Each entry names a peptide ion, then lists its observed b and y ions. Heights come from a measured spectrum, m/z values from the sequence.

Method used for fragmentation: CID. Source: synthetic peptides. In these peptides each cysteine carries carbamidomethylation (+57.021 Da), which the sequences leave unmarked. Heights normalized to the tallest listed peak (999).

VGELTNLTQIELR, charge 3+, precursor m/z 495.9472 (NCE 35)
157.097 30 b(2)
175.119 160 y(1)
209.126 30 y(3)++
265.668 171 y(4)++
286.140 57 b(3)
288.203 245 y(2)
329.698 375 y(5)++
380.222 386 y(6)++
399.224 206 b(4)
417.246 761 y(3)
436.764 430 y(7)++
500.271 32 b(5)
530.330 999 y(4)
544.309 49 y(9)++
614.314 515 b(6)
658.388 935 y(5)
665.372 34 y(11)++
727.398 36 b(7)
759.436 143 y(6)
828.446 25 b(8)
872.520 24 y(7)
956.505 25 b(9)
1069.589 2 b(10)
1198.631 4 b(11)

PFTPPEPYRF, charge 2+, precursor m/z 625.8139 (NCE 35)
245.128 173 b(2)
322.187 11 y(2)
346.176 355 b(3)
356.177 1 y(5)++
404.703 74 y(6)++
443.229 5 b(4)
453.229 999 y(7)++
503.753 240 y(8)++
540.282 3 b(5)
543.274 59 b(9)++
577.287 3 y(9)++
582.303 166 y(4)
669.324 50 b(6)
711.346 68 y(5)
766.377 1 b(7)
808.399 242 y(6)
905.452 860 y(7)
929.440 5 b(8)
1006.499 298 y(8)
1085.542 2 b(9)
1153.568 19 y(9)

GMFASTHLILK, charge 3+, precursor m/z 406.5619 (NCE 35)
147.113 15 y(1)
187.144 3 y(3)++
189.069 176 b(2)
260.197 14 y(2)
312.216 32 y(5)++
336.138 51 b(3)
362.739 29 y(6)++
366.660 8 b(7)++
373.281 11 y(3)
406.255 1 y(7)++
407.175 3 b(4)
441.774 214 y(8)++
479.744 24 b(9)++
486.365 12 y(4)
494.207 7 b(5)
515.308 999 y(9)++
536.286 19 b(10)++
580.828 8 y(10)++
595.254 1 b(6)
623.424 11 y(5)
724.472 2 y(6)
732.313 1 b(7)
811.504 7 y(7)
845.397 1 b(8)
882.541 1 y(8)
958.482 1 b(9)

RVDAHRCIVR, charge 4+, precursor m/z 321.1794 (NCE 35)
137.597 1 y(2)++
175.119 8 y(1)
186.106 1 b(3)++
194.139 1 y(3)++
245.805 5 b(6)+++
256.177 8 b(2)
274.155 21 y(4)++
274.187 21 y(2)
280.826 100 y(6)+++
290.154 11 b(5)++
299.149 21 b(7)+++
304.505 999 y(7)+++
336.843 3 b(8)+++
342.847 4 y(8)+++
352.205 55 y(5)++
368.204 2 b(6)++
371.204 309 b(3)
375.870 3 y(9)+++
387.271 7 y(3)
420.735 66 y(6)++
442.241 10 b(4)
448.219 3 b(7)++
456.253 9 y(7)++
504.761 3 b(8)++
513.767 5 y(8)++
547.302 4 y(4)
554.296 1 b(9)++
563.301 3 y(9)++
579.300 1 b(5)

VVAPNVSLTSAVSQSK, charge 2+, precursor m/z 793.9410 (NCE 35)
234.145 7 y(2)
270.181 22 b(3)
362.203 11 y(3)
367.234 1 b(4)
449.235 107 y(4)
481.277 15 b(5)
504.272 1 y(10)++
548.304 36 y(5)
580.345 84 b(6)
619.341 37 y(6)
659.354 999 y(13)++
667.377 13 b(7)
694.873 559 y(14)++
706.373 72 y(7)
744.407 10 y(15)++
780.461 38 b(8)
807.421 104 y(8)
881.509 19 b(9)
920.505 61 y(9)
968.541 10 b(10)
1007.537 240 y(10)
1039.578 21 b(11)
1106.605 31 y(11)
1138.647 61 b(12)
1220.648 18 y(12)
1225.679 6 b(13)
1317.701 149 y(13)
1353.737 15 b(14)
1388.738 52 y(14)
1440.769 5 b(15)

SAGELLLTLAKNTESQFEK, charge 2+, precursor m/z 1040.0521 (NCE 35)
345.140 20 b(4)
423.224 303 y(3)
458.225 108 b(5)
549.332 7 b(11)++
551.282 36 y(4)
571.309 180 b(6)
591.293 19 y(10)++
606.353 8 b(12)++
638.314 515 y(5)
684.393 140 b(7)
698.359 54 y(12)++
721.398 33 b(14)++
754.901 29 y(13)++
764.914 55 b(15)++
767.357 437 y(6)
785.440 168 b(8)
811.443 165 y(14)++
828.944 22 b(16)++
868.405 537 y(7)
898.524 109 b(9)
902.478 94 b(17)++
932.507 498 y(16)++
969.562 201 b(10)
982.448 832 y(8)
996.536 75 y(18)++
1097.656 58 b(11)
1110.543 688 y(9)
1181.580 999 y(10)
1211.699 113 b(12)
1294.664 611 y(11)
1312.747 87 b(13)
1395.711 866 y(12)
1441.790 272 b(14)
1508.796 519 y(13)
1528.822 47 b(15)
1621.880 183 y(14)
1656.880 67 b(16)
1734.964 14 y(15)
1803.949 49 b(17)
1932.991 34 b(18)

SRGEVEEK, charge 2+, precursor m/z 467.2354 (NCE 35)
147.113 96 y(1)
244.140 54 b(2)
252.637 8 y(4)++
265.140 19 b(5)++
276.155 367 y(2)
301.162 43 b(3)
317.158 67 y(5)++
329.661 152 b(6)++
405.198 216 y(3)
423.719 266 y(7)++
430.204 441 b(4)
504.266 255 y(4)
529.273 266 b(5)
633.309 114 y(5)
658.315 999 b(6)
690.330 99 y(6)
787.358 473 b(7)

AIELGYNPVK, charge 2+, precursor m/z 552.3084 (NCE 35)
185.128 69 b(2)
310.674 999 y(5)++
343.234 54 y(3)
395.727 3 y(7)++
427.255 585 b(4)
457.277 73 y(4)
460.248 67 y(8)++
484.277 41 b(5)
620.340 90 y(5)
647.340 31 b(6)
677.362 336 y(6)
761.383 31 b(7)
790.446 178 y(7)
858.436 5 b(8)
919.488 218 y(8)
957.504 36 b(9)
1032.572 1 y(9)

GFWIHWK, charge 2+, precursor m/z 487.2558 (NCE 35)
147.113 49 y(1)
205.097 143 b(2)
292.171 8 y(4)++
321.163 5 b(5)++
333.192 680 y(2)
385.211 954 y(5)++
391.176 362 b(3)
414.203 37 b(6)++
458.745 489 y(6)++
470.251 725 y(3)
504.261 69 b(4)
583.335 665 y(4)
641.319 514 b(5)
769.414 999 y(5)
827.399 175 b(6)
916.483 4 y(6)

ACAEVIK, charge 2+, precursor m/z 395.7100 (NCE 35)
147.113 49 y(1)
232.075 277 b(2)
260.197 43 y(2)
280.176 6 y(5)++
303.112 46 b(3)
359.265 38 y(3)
360.191 249 y(6)++
432.155 19 b(4)
488.308 91 y(4)
531.223 34 b(5)
559.345 999 y(5)
644.307 81 b(6)
719.376 46 y(6)

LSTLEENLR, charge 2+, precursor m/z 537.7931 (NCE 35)
175.119 53 y(1)
201.123 122 b(2)
266.148 29 y(4)++
288.203 64 y(2)
302.171 55 b(3)
330.669 12 y(5)++
387.211 109 y(6)++
402.246 159 y(3)
415.255 117 b(4)
437.735 481 y(7)++
481.251 87 y(8)++
531.289 419 y(4)
544.298 14 b(5)
660.331 999 y(5)
673.340 42 b(6)
773.415 401 y(6)
787.383 25 b(7)
874.463 609 y(7)
900.467 49 b(8)
961.495 108 y(8)

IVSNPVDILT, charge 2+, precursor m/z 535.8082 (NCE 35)
213.160 255 b(2)
233.150 321 y(2)
300.192 38 b(3)
346.234 106 y(3)
414.235 394 b(4)
461.261 325 y(4)
511.287 40 b(5)
560.329 18 y(5)
610.356 380 b(6)
657.382 578 y(6)
725.383 253 b(7)
771.425 50 y(7)
838.467 999 b(8)
858.457 159 y(8)
951.551 890 b(9)
957.525 8 y(9)

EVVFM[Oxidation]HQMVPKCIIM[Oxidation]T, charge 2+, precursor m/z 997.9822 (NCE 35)
328.187 7 b(3)
380.185 40 y(3)
475.255 15 b(4)
489.262 9 y(8)++
493.269 16 y(4)
509.728 18 b(8)++
559.262 13 b(9)++
607.788 8 b(10)++
622.291 55 b(5)
653.300 65 y(5)
687.341 29 y(11)++
751.851 31 b(12)++
759.349 319 b(6)
781.395 35 y(6)
808.393 53 b(13)++
834.392 89 y(13)++
864.935 99 b(14)++
878.447 931 y(7)
883.927 160 y(14)++
887.408 116 b(7)
933.461 121 y(15)++
938.453 103 b(15)++
977.516 145 y(8)
1018.448 119 b(8)
1108.556 83 y(9)
1117.517 999 b(9)
1214.570 20 b(10)
1236.615 60 y(10)
1342.665 49 b(11)
1373.674 81 y(11)
1615.779 53 b(13)
1667.778 3 y(13)
1728.863 33 b(14)

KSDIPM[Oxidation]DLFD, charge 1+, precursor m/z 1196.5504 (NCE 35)
444.245 34 b(4)
541.298 27 b(5)
656.260 5 y(5)
688.333 69 b(6)
753.312 999 y(6)
803.360 328 b(7)
866.396 201 y(7)
916.444 383 b(8)
981.423 76 y(8)
1063.513 400 b(9)
1068.455 17 y(9)